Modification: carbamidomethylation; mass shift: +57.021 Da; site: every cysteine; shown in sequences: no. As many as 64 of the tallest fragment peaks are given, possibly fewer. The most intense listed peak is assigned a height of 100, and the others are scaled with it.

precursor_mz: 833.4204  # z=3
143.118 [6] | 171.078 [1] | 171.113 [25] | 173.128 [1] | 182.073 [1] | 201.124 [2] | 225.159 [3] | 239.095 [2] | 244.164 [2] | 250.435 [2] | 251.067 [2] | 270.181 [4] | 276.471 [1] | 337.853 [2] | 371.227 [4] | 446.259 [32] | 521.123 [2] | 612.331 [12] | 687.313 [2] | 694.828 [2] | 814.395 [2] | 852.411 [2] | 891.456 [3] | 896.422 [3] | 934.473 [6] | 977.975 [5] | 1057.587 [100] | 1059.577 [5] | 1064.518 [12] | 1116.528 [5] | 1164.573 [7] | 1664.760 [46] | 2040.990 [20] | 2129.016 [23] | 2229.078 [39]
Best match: VAVTSSSSSSSSSSSIPSAEKVPTTK
Assignment confidence: 0.60
Observed mass: 2497.239 Da
Peak annotations: 446.259 = y4 | 1057.587 = y10 | 2040.990 = y21 | 1064.518 = y22^2 | 2229.078 = y23 | 1164.573 = y24^2 | 171.113 = b2 | 270.181 = b3 | 371.227 = b4 | 143.118 = a2 | 173.128 = internal VT-CO | 201.124 = internal VT | 612.331 = internal PSAEKV

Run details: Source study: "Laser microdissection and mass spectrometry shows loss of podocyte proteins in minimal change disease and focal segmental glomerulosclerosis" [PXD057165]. The material is from Homo sapiens. Conditions of this sample: material: kidney glomeruli (laser-microdissected, FFPE biopsy); clinical group: membranous nephropathy. The enzyme used for digestion was trypsin. The measurements were made on Q Exactive.